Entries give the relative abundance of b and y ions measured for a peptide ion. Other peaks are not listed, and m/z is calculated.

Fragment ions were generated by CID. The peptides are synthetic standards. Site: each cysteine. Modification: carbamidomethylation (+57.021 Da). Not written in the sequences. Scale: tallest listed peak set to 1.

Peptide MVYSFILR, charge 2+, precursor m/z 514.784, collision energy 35
- [175.119, 0.04] <y1>
- [231.116, 0.23] <b2>
- [288.203, 0.05] <y2>
- [394.180, 0.06] <b3>
- [399.729, 0.06] <y6++>
- [401.287, 0.11] <y3>
- [449.263, 0.03] <y7++>
- [481.212, 0.06] <b4>
- [548.355, 0.08] <y4>
- [628.280, 0.03] <b5>
- [635.388, 0.18] <y5>
- [741.364, 0.03] <b6>
- [798.451, 1.00] <y6>
- [854.448, 0.03] <b7>
- [897.519, 0.06] <y7>

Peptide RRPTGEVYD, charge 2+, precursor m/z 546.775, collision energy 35
- [297.108, 0.12] <y2>
- [349.191, 0.62] <b6++>
- [398.725, 0.50] <b7++>
- [480.257, 1.00] <b8++>
- [525.219, 0.12] <y4>
- [697.374, 0.50] <b6>
- [780.341, 0.38] <y7>

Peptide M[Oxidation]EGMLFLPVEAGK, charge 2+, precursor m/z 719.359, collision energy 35
- [275.171, 0.04] <y3>
- [277.085, 0.12] <b2>
- [334.107, 0.22] <b3>
- [404.214, 0.05] <y4>
- [465.147, 0.19] <b4>
- [503.282, 0.03] <y5>
- [578.231, 0.32] <b5>
- [600.335, 0.90] <y6>
- [713.419, 0.44] <y7>
- [725.300, 0.04] <b6>
- [838.384, 0.45] <b7>
- [860.488, 1.00] <y8>
- [935.437, 0.01] <b8>
- [973.572, 0.66] <y9>
- [1034.505, 0.06] <b9>
- [1104.612, 0.09] <y10>
- [1161.634, 0.23] <y11>
- [1163.547, 0.06] <b10>
- [1234.585, 0.07] <b11>
- [1290.676, 0.01] <y12>
- [1291.606, 0.02] <b12>

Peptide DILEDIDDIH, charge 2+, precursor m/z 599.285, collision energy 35
- [229.118, 0.34] <b2>
- [269.161, 0.08] <y2>
- [342.202, 0.30] <b3>
- [384.188, 0.12] <y3>
- [428.688, 0.02] <y7++>
- [471.245, 0.33] <b4>
- [485.230, 0.71] <y8++>
- [499.215, 0.42] <y4>
- [541.772, 0.04] <y9++>
- [586.272, 0.12] <b5>
- [612.299, 0.22] <y5>
- [699.356, 0.27] <b6>
- [727.326, 0.91] <y6>
- [814.383, 0.09] <b7>
- [856.368, 0.96] <y7>
- [929.410, 0.05] <b8>
- [969.452, 1.00] <y8>
- [1042.494, 0.08] <b9>

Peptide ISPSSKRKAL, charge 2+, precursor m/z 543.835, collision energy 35
- [201.123, 0.02] <b2>
- [395.251, 0.02] <y7++>
- [442.769, 0.04] <b8++>
- [443.777, 1.00] <y8++>
- [478.288, 0.05] <b9++>
- [487.335, 0.30] <y4>
- [615.430, 0.01] <y5>
- [702.462, 0.03] <y6>
- [789.494, 0.01] <y7>
- [886.547, 0.09] <y8>

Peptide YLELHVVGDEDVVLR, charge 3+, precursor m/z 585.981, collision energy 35
- [175.119, 0.02] <y1>
- [243.674, 0.02] <y4++>
- [277.155, 0.12] <b2>
- [288.203, 0.07] <y2>
- [301.187, 0.01] <y5++>
- [328.674, 0.01] <b5++>
- [365.708, 0.01] <y6++>
- [378.208, 0.05] <b6++>
- [387.271, 0.29] <y3>
- [406.197, 0.03] <b3>
- [423.222, 0.03] <y7++>
- [427.742, 0.09] <b7++>
- [451.733, 0.06] <y8++>
- [456.253, 0.05] <b8++>
- [486.340, 0.14] <y4>
- [501.267, 0.07] <y9++>
- [513.766, 0.15] <b9++>
- [519.281, 0.06] <b4>
- [550.801, 0.08] <y10++>
- [578.288, 0.38] <b10++>
- [601.367, 0.20] <y5>
- [619.330, 0.08] <y11++>
- [635.801, 0.22] <b11++>
- [656.340, 0.06] <b5>
- [675.872, 0.09] <y12++>
- [685.335, 0.16] <b12++>
- [730.409, 0.09] <y6>
- [734.870, 0.04] <b13++>
- [740.394, 1.00] <y13++>
- [755.409, 0.09] <b6>
- [791.412, 0.03] <b14++>
- [796.936, 0.18] <y14++>
- [845.436, 0.04] <y7>
- [854.477, 0.09] <b7>
- [902.458, 0.18] <y8>
- [911.499, 0.05] <b8>
- [1001.526, 0.04] <y9>
- [1026.526, 0.04] <b9>
- [1155.568, 0.02] <b10>
- [1270.595, 0.03] <b11>

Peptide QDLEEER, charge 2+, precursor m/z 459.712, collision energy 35
- [175.119, 0.18] <y1>
- [244.093, 0.35] <b2>
- [304.162, 0.47] <y2>
- [338.169, 0.18] <y5++>
- [357.177, 0.06] <b3>
- [433.204, 1.00] <y3>
- [562.247, 0.53] <y4>
- [675.331, 0.71] <y5>
- [790.358, 0.24] <y6>

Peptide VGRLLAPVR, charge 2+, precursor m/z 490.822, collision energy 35
- [157.097, 0.04] <b2>
- [175.119, 0.55] <y1>
- [313.198, 0.35] <b3>
- [354.232, 0.45] <b7++>
- [371.240, 0.30] <y3>
- [403.766, 0.08] <b8++>
- [412.777, 0.18] <y7++>
- [426.282, 0.11] <b4>
- [441.288, 0.06] <y8++>
- [442.277, 0.49] <y4>
- [539.366, 0.16] <b5>
- [555.361, 0.51] <y5>
- [610.404, 0.76] <b6>
- [668.445, 0.75] <y6>
- [707.456, 0.05] <b7>
- [806.525, 1.00] <b8>
- [824.547, 0.10] <y7>

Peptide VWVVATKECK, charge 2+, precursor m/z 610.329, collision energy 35
- [286.155, 0.66] <b2>
- [307.143, 0.28] <y2>
- [333.168, 0.01] <y5++>
- [385.223, 0.34] <b3>
- [392.739, 0.01] <b7++>
- [418.221, 0.12] <y7++>
- [436.186, 0.11] <y3>
- [457.261, 0.04] <b8++>
- [467.755, 0.37] <y8++>
- [484.292, 0.09] <b4>
- [537.276, 0.03] <b9++>
- [555.329, 0.14] <b5>
- [560.795, 0.41] <y9++>
- [564.281, 0.19] <y4>
- [656.377, 0.05] <b6>
- [665.329, 0.34] <y5>
- [736.366, 0.61] <y6>
- [784.472, 0.04] <b7>
- [835.434, 0.83] <y7>
- [913.514, 0.27] <b8>
- [934.503, 1.00] <y8>
- [1073.545, 0.09] <b9>